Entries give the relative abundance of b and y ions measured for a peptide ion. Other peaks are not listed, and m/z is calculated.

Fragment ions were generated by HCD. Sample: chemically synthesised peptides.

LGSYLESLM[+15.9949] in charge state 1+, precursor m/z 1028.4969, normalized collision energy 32
```text
- 166.05 | 100 [y1]
- 171.11 | 7 [b2]
- 258.14 | 30 [b3]
- 279.14 | 51 [y2]
- 366.17 | 23 [y3]
- 421.21 | 65 [b4]
- 495.21 | 15 [y4]
- 534.29 | 16 [b5]
- 608.30 | 12 [y5]
- 663.33 | 11 [b6]
- 750.37 | 17 [b7]
```

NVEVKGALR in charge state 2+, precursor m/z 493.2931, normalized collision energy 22
```text
- 175.12 | 15 [y1]
- 214.12 | 97 [b2]
- 272.68 | 1 [y5^2]
- 288.20 | 4 [y2]
- 322.22 | 4 [y6^2]
- 343.16 | 70 [b3]
- 359.24 | 4 [y3]
- 386.74 | 94 [y7^2]
- 416.26 | 73 [y4]
- 436.27 | 41 [y8^2]
- 442.23 | 38 [b4]
- 544.36 | 69 [y5]
- 570.32 | 3 [b5]
- 627.35 | 3 [b6]
- 643.42 | 58 [y6]
- 698.38 | 2 [b7]
- 772.47 | 100 [y7]
- 811.47 | 5 [b8]
```

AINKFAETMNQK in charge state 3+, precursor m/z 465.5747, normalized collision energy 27
```text
- 147.11 | 9 [y1]
- 185.13 | 28 [b2]
- 260.63 | 2 [y4^2]
- 275.17 | 10 [y2]
- 299.17 | 3 [b3]
- 311.15 | 7 [y5^2]
- 389.21 | 27 [y3]
- 427.27 | 2 [b4]
- 520.25 | 32 [y4]
- 548.78 | 20 [y9^2]
- 574.33 | 12 [b5]
- 605.80 | 100 [y10^2]
- 621.30 | 49 [y5]
- 645.37 | 12 [b6]
- 662.34 | 13 [y11^2]
- 750.35 | 23 [y6]
- 774.41 | 13 [b7]
- 821.38 | 44 [y7]
- 875.46 | 3 [b8]
- 968.45 | 66 [y8]
```

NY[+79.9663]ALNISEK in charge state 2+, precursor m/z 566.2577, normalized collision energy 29
```text
- 147.11 | 14 [y1]
- 276.16 | 11 [y2]
- 358.08 | 59 [b2]
- 363.19 | 49 [y3]
- 429.12 | 42 [b3]
- 476.27 | 20 [y4]
- 509.24 | 1 [y8^2]
- 542.20 | 12 [b4]
- 590.31 | 57 [y5]
- 656.24 | 7 [b5]
- 703.40 | 48 [y6]
- 769.33 | 7 [b6]
- 774.44 | 100 [y7]
- 1017.47 | 37 [y8]
```

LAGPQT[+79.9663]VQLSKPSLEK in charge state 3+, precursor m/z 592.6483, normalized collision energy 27
```text
- 147.11 | 12 [y1]
- 185.13 | 33 [b2]
- 242.15 | 10 [b3]
- 276.16 | 9 [y2]
- 451.27 | 6 [y8^2]
- 515.30 | 10 [y9^2]
- 564.83 | 19 [y10^2]
- 573.32 | 30 [y5]
- 655.34 | 7 [y11^2]
- 701.42 | 5 [y6]
- 767.90 | 15 [y13^2]
- 788.45 | 11 [y7]
- 796.41 | 100 [y14^2]
- 831.93 | 32 [y15^2]
- 901.54 | 11 [y8]
- 1029.59 | 10 [y9]
```

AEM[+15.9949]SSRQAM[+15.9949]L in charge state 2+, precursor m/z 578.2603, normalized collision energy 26
```text
- 132.10 | 4 [y1]
- 201.09 | 34 [b2]
- 279.14 | 42 [y2]
- 348.12 | 22 [b3]
- 350.17 | 10 [y3]
- 403.68 | 12 [b7^2]
- 435.15 | 5 [b4]
- 439.20 | 48 [b8^2]
- 478.22 | 57 [y8^2]
- 512.71 | 100 [b9^2]
- 522.19 | 2 [b5]
- 542.74 | 10 [y9^2]
- 634.33 | 12 [y5]
- 678.29 | 19 [b6]
- 721.37 | 23 [y6]
- 806.35 | 21 [b7]
- 808.40 | 71 [y7]
- 877.38 | 66 [b8]
- 955.43 | 51 [y8]
- 1024.42 | 11 [b9]
```

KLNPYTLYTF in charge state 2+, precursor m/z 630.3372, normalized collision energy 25
```text
- 166.09 | 48 [y1]
- 242.19 | 2 [b2]
- 267.13 | 87 [y2]
- 356.23 | 14 [b3]
- 415.74 | 3 [b7^2]
- 430.20 | 9 [y3]
- 497.27 | 5 [b8^2]
- 543.28 | 1 [y4]
- 547.80 | 29 [b9^2]
- 616.35 | 5 [b5]
- 644.33 | 2 [y5]
- 717.39 | 14 [b6]
- 830.48 | 69 [b7]
- 904.45 | 8 [y7]
- 993.54 | 100 [b8]
- 1094.59 | 40 [b9]
```

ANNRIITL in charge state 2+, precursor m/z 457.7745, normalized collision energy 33
```text
- 132.10 | 73 [y1]
- 186.09 | 14 [b2]
- 228.62 | 8 [b4^2]
- 233.15 | 100 [y2]
- 285.16 | 3 [b5^2]
- 456.23 | 79 [b4]
- 569.32 | 90 [b5]
- 615.42 | 3 [y5]
- 682.40 | 82 [b6]
- 729.46 | 22 [y6]
- 783.45 | 25 [b7]
- 843.50 | 9 [y7]
```

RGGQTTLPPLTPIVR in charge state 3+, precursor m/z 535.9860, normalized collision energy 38
```text
- 175.12 | 15 [y1]
- 200.11 | 1 [b4^2]
- 242.67 | 5 [y4^2]
- 271.15 | 3 [b3]
- 274.19 | 4 [y2]
- 293.19 | 2 [y5^2]
- 387.27 | 3 [y3]
- 398.26 | 25 [y7^2]
- 399.21 | 12 [b4]
- 446.78 | 60 [y8^2]
- 484.32 | 42 [y4]
- 500.26 | 8 [b5]
- 585.37 | 37 [y5]
- 601.31 | 59 [b6]
- 698.46 | 27 [y6]
- 714.39 | 62 [b7]
- 795.51 | 100 [y7]
- 892.56 | 64 [y8]
- 1005.65 | 2 [y9]
```